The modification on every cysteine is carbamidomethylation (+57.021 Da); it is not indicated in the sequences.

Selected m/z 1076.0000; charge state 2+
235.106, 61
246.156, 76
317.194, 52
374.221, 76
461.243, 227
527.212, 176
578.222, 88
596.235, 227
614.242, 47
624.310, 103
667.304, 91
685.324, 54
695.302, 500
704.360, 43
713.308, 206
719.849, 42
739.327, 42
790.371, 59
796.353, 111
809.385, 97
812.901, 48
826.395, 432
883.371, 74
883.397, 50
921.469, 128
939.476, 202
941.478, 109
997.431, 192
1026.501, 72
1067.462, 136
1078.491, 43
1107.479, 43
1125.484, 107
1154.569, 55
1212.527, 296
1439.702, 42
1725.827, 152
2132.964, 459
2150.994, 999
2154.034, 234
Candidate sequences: {"DFYTSVLLSQNSGDYSGAAR": "99%"}
Modifications: none
Formula: C93H139N25O34
Mass error: -2.9 ppm
Matched intensity: 76%
Bonds covered: 16 of 19
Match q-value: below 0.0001
Organism: Akkermansia muciniphila
Stretches of unproven order: D1-Y3, A19-R20
Fragment annotation: 235.106 -> a2, 246.156 -> y2, 317.194 -> y3, 374.221 -> y4, 461.243 -> y5, 527.212 -> b4, 596.235 -> b5-H2O, 614.242 -> b5, 624.310 -> y6, 695.302 -> b6-H2O, 713.308 -> b6, 719.849 -> y14++, 739.327 -> y7, 796.353 -> y8, 812.901 -> y16++, 826.395 -> b7, 883.397 -> y9, 921.469 -> b8-H2O, 939.476 -> b8, 997.431 -> y10, 1026.501 -> b9, 1107.479 -> y11-H2O, 1125.484 -> y11, 1154.569 -> b10, 1212.527 -> y12, 1725.827 -> y17, 2150.994 -> prec

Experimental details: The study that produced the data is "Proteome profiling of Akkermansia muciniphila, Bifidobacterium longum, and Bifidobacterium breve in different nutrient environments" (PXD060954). Taxon: Akkermansia muciniphila ATCC BAA-835. The sample: strain: ATCC BAA-835; treatment: monoculture; medium: BHI base medium; material: cell pellet; time: 24 h. enzyme=trypsin. Spectra from timsTOF Pro.